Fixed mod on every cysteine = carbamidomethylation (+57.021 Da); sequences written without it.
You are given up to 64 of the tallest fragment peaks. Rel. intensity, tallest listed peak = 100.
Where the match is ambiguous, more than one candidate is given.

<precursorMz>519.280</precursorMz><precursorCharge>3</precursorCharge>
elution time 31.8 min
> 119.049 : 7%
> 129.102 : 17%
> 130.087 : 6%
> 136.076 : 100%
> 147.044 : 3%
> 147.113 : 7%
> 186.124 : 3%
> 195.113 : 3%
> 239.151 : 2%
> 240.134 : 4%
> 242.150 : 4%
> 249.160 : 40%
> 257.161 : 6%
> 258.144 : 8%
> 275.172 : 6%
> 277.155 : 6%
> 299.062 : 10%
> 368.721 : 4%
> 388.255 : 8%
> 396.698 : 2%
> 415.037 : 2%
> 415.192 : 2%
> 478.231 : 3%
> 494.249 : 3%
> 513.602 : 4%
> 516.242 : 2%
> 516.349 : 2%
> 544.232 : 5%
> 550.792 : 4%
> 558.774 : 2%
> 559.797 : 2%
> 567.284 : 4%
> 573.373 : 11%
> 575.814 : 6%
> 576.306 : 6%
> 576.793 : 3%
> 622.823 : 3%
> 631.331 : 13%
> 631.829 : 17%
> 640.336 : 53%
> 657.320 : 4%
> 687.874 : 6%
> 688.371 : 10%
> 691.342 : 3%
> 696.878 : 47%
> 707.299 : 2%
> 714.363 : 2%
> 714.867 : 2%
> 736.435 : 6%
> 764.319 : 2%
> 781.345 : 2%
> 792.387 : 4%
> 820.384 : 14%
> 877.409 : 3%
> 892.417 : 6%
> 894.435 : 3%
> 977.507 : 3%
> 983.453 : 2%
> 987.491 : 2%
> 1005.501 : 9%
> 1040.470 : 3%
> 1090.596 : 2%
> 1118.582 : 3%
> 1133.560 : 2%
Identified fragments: 129.102 -> y_1-H2O, 130.087 -> y_1-NH3, 136.076 -> Imm-Y, 147.113 -> y_1, 186.124 -> internal-GK, 242.150 -> internal-LQ, 249.160 -> a_2, 257.161 -> y_2-H2O, 258.144 -> y_2-NH3, 275.172 -> y_2, 277.155 -> b_2, 368.721 -> y_6^2, 388.255 -> y_3, 415.192 -> internal-ERE, 478.231 -> internal-EYGK, 513.602 -> precursor-NH3^3, 516.349 -> y_4, 573.373 -> y_5, 575.814 -> y_9^2, 631.331 -> y_10-H2O^2, 631.829 -> y_10-NH3^2, 640.336 -> y_10^2, 687.874 -> y_11-H2O^2, 688.371 -> y_11-NH3^2, 691.342 -> b_5, 696.878 -> y_11^2, 736.435 -> y_6, 792.387 -> a_6, 820.384 -> b_6, 983.453 -> b_7, 1040.470 -> b_8
Likeliest peptide: YLEREEYGKLQK (prob. 0.90)
PTMs: none; Calculated monoisotopic mass: 1554.8042 Da; Matched intensity: 79%; Bonds covered: 10 of 11; Protein match: COP9 signalosome complex subunit 2 (COPS2, P61201); Order not fixed by the main ion series: R4-E5

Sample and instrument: Sample from Homo sapiens. Fragmentation method: HCD.